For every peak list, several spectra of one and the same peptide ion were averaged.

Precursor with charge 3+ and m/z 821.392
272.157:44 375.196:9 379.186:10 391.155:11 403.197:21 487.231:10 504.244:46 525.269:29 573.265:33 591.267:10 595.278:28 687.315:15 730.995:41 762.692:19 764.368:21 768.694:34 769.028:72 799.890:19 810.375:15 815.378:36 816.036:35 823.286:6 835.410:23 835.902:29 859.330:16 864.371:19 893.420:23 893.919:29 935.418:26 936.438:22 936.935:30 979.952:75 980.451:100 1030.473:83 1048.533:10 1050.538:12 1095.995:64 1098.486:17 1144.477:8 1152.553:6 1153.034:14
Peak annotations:
272.157	b3+
375.196	a4+
403.197	b4+
504.244	b5+
573.265	b6-H2O+
591.267	b6+
595.278	y4+
730.995	y20+++
764.368	y13++
768.694	y21+++
769.028	y21+++ iso1
799.890	y14++
815.378	parent-H2O+++
835.410	y15++
835.902	y15++ iso1
864.371	b9+
936.438	y17++
936.935	y17++ iso1
979.952	y18++
980.451	y18++ iso1
1030.473	y19++
1048.533	y8+
1095.995	y20++
Possible sequences:
1) SAIMTSSDAADHAGVPIKDEQYR [0.90]
Mods: none
Elemental formula: C103H164N30O38S
Monoisotopic mass: 2461.1544 Da
Explained intensity: 74%
Cleavages seen: 10 of 22
Residues the ladder does not order: S1-A2, S7-D8, D11-V15, P16-D19, E20-R23

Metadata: This one is from Zea mays. Fragmentation method: CID.